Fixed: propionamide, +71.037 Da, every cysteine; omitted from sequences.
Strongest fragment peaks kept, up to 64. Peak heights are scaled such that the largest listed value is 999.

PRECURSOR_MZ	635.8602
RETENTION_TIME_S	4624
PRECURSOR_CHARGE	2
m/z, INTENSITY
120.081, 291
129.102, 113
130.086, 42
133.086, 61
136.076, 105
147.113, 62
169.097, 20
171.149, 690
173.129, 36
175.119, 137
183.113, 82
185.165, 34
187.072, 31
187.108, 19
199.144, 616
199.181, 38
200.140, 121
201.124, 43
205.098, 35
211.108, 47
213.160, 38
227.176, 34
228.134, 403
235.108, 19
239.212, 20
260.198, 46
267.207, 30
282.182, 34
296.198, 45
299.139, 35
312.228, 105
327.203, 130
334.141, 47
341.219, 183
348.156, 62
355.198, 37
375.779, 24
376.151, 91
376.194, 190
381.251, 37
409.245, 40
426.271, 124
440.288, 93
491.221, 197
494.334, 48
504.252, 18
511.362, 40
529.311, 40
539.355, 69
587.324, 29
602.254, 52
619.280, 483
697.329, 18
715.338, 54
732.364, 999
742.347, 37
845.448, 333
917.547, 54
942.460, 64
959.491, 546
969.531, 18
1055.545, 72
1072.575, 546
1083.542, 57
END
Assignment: VVLNILQDSNR 0.99
Mods: none; Formula: C54H95N17O18; Precursor mass error: +1.4 ppm; Explained intensity: 78%; Cleavages seen: 8 of 10; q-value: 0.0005; From protein: Cytoskeleton-associated protein 2-like (CKAP2L, Q8IYA6); Protein positions: 594-604; Organism: Homo sapiens; Neutral mass: 1269.706 Da; Order not fixed by the main ion series: S9-N10
Fragment annotation: 175.119 is y1, 376.194 is y3, 491.221 is y4, 619.280 is y5, 732.364 is y6, 845.448 is y7, 959.491 is y8, 1072.575 is y9, 199.144 is b2, 312.228 is b3, 426.271 is b4, 539.355 is b5, 602.254 is y5-NH3, 715.338 is y6-NH3, 942.460 is y8-NH3, 1055.545 is y9-NH3, 409.245 is b4-NH3, 171.149 is a2, 511.362 is a5, 185.165 is int VL-CO, 199.181 is int IL-CO, 200.140 is int LN-CO, 213.160 is int VL, 227.176 is int IL, 228.134 is int LN, 327.203 is int VLN, 341.219 is int LNI, 440.288 is int VLNI

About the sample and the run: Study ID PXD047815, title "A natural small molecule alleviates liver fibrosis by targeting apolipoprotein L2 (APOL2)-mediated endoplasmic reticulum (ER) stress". Sample from Homo sapiens. The sample: strain: LX-2; material: cell lysate; treatment: TGF-β1. The sample was digested using trypsin. Mass spectrometer Q Exactive, fragmentation HCD.